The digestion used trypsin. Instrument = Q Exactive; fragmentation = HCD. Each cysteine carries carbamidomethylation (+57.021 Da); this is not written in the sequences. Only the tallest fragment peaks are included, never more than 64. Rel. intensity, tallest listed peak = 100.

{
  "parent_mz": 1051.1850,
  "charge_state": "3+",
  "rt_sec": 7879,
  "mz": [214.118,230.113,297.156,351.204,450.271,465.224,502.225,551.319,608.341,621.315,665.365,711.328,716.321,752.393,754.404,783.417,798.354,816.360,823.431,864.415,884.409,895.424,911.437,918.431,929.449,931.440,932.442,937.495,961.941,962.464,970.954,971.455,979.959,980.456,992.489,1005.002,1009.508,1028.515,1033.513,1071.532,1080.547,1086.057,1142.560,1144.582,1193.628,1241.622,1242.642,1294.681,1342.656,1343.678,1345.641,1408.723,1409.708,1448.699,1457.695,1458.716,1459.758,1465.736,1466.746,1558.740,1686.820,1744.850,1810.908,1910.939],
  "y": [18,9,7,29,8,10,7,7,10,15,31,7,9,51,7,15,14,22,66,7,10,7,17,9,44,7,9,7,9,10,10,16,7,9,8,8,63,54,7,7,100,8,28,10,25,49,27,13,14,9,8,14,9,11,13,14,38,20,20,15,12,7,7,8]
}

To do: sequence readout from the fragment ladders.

The precursor sits at m/z 1051.1850 with charge 3+, so the neutral mass is 3150.533 Da.

Beginning at water plus a proton (19.018), read the y ions from the C-terminus:
y? 351.204: +332.186 = a gap, left open
y? 450.271: +99.067 = V
y? 551.319: +101.048 = T
y? 608.341: +57.022 = G
y? 665.365: +57.024 = G
y? 752.393: +87.028 = S
y? 823.431: +71.038 = A
y? 1009.508: +186.077 = W
y? 1080.547: +71.039 = A
y? 1193.628: +113.081 = L/I
y? 1294.681: +101.053 = T
y? 1408.723: +114.042 = N
y? 1465.736: +57.013 = G
Taking the last y ion from MH+ leaves 1685.80 = a gap, left open

b ladder, starting at 1.007 for a proton, read from the N-terminus:
b? 816.360: +815.353 = a gap, left open
b? 929.449: +113.089 = L/I
b? 1028.515: +99.066 = V
b? 1142.560: +114.045 = N
b? 1241.622: +99.062 = V
b? 1342.656: +101.034 = T
b? 1457.695: +115.039 = D
b? 1558.740: +101.045 = T

The complement of y 1465.736 lies 128.07 from b 1558.740: Q

Combined: <gap 815.353>LVNVTDTQGNTLAWASGGTV<gap 332.186>. These steps give only the mass of each gap. L is written for L/I.

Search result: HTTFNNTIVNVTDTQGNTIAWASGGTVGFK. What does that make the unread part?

HTTFNNT accounts for the 815.353 gap (calc. 815.356).
GFK accounts for the 332.186 gap (calc. 332.185).
The whole peptide comes to 3150.537 Da, against 3150.533 measured.

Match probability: 0.99
Identified fragments: 214.118 [internal VN] | 230.113 [internal TQ] | 351.204 [y3] | 450.271 [y4] | 465.224 [b8++] | 551.319 [y5] | 608.341 [y6] | 621.315 [b11++] | 665.365 [y7] | 752.393 [y8] | 798.354 [b7-H2O] | 816.360 [b7] | 823.431 [y9] | 911.437 [b8-H2O] | 929.449 [b8] | 970.954 [b18-H2O++] | 971.455 [b18-NH3++] | 979.959 [b18++] | 980.456 [b18++ 13C] | 992.489 [y10-NH3] | 1009.508 [y10] | 1028.515 [b9] | 1080.547 [y11] | 1142.560 [b10] | 1193.628 [y12] | 1241.622 [b11] | 1294.681 [y13] | 1342.656 [b12] | 1408.723 [y14] | 1448.699 [y15-NH3] | 1457.695 [b13] | 1465.736 [y15] | 1466.746 [y15 13C] | 1558.740 [b14] | 1686.820 [b15] | 1910.939 [y19]